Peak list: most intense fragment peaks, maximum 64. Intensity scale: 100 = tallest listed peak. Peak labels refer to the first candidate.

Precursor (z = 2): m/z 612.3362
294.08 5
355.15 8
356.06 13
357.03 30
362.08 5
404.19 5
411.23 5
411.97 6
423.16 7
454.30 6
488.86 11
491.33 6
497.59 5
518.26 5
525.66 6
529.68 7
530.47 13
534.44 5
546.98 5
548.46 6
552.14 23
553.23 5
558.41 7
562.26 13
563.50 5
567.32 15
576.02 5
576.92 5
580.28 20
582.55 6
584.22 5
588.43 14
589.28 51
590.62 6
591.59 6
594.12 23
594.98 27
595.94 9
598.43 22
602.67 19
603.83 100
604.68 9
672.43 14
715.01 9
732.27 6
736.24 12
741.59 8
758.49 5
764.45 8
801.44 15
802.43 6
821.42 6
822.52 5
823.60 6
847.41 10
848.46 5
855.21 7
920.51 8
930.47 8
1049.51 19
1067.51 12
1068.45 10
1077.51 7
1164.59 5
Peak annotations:
m/z 294.08: b2
m/z 423.16: b3
m/z 552.14: b4
m/z 553.23: b4 13C
m/z 672.43: y6
m/z 764.45: b6
m/z 801.44: y7
m/z 802.43: y7 13C
m/z 821.42: b7
m/z 920.51: b8
m/z 930.47: y8
m/z 1049.51: b9
m/z 1067.51: y9
m/z 1068.45: y9 13C
Plausible peptides:
1. RHEELVGVER, 0.99
Mods: none
Molecular formula: C51H86N18O17
Monoisotopic mass: 1222.6418 Da
Error: +13.1 ppm
Explained intensity: 20%
Cleavages seen: 8 of 9
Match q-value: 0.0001

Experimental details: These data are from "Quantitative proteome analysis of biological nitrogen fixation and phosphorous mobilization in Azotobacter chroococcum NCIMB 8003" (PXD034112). Recorded for this sample: organism: Azotobacter chroococcum; strain: NCIMB 8003; material: cells. Proteolysis was carried out with trypsin. Note that the data were acquired on Orbitrap Fusion with CID fragmentation. Expect fragment mass errors of up to 0.5 m/z.